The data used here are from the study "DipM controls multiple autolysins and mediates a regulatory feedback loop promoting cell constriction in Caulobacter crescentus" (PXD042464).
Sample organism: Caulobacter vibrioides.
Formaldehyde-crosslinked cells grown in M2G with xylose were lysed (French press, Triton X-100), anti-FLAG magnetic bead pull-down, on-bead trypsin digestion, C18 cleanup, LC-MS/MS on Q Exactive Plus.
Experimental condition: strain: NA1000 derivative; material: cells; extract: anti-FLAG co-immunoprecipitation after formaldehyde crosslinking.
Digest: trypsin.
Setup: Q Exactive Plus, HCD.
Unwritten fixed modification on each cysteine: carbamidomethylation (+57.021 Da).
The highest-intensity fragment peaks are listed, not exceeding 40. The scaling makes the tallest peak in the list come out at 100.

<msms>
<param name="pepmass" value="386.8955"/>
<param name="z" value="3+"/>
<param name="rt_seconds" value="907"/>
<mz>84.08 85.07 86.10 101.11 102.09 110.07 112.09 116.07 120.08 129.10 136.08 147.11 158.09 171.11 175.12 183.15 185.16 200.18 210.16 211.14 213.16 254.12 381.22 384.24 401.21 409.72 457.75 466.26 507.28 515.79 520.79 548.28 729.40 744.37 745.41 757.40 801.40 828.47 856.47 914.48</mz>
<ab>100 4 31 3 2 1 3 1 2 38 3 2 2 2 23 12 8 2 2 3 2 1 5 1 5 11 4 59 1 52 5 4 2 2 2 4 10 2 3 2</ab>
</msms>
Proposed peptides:
1. KVLGGRFPER, secure
Theoretical neutral mass: 1157.6669 Da | Precursor mass error: -1.9 ppm | Share of listed intensity explained: 80% | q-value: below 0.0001 | Organism: Caulobacter vibrioides
Marked peaks: 84.08 = immonium K-17, 86.10 = immonium L/I, 101.11 = a1, 112.09 = immonium R-17, 120.08 = immonium F, 158.09 = y1-17, 171.11 = LG internal, 175.12 = y1, 185.16 = VL-28 internal, 200.18 = a2, 210.16 = b2-18, 211.14 = b2-17, 213.16 = VL internal, 381.22 = prec-17^3+, 384.24 = LGGR internal, 401.21 = y3, 409.72 = y7^2+, 457.75 = y8-17^2+, 466.26 = y8^2+, 507.28 = y9-17^2+, 515.79 = y9^2+, 548.28 = y4, 744.37 = y6-17, 801.40 = y7-17, 914.48 = y8-17